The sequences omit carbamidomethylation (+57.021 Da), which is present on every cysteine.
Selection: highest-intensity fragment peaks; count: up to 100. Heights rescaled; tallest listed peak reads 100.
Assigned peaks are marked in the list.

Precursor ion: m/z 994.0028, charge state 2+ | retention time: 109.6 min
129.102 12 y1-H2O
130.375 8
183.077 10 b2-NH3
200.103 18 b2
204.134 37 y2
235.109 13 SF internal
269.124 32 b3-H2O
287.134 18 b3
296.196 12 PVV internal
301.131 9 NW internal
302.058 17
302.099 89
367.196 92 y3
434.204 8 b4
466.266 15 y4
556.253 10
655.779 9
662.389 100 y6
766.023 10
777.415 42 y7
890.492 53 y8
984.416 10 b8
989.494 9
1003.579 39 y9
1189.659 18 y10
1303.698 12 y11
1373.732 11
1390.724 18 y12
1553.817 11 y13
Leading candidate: AQSFYSNWILDPVVYGK (high, 99%)
Modified residues: none; Monoisotopic mass: 1985.9887 Da; Error: +1.2 ppm; Explained intensity: 78%; Backbone bonds with an ion: 13 of 16; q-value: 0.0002

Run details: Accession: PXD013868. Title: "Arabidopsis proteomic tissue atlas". Organism: Arabidopsis thaliana. Experimental condition: strain: Columbia-0; genotype: wild type. The protease here was trypsin. Acquisition details: instrument Q Exactive HF, fragmentation HCD.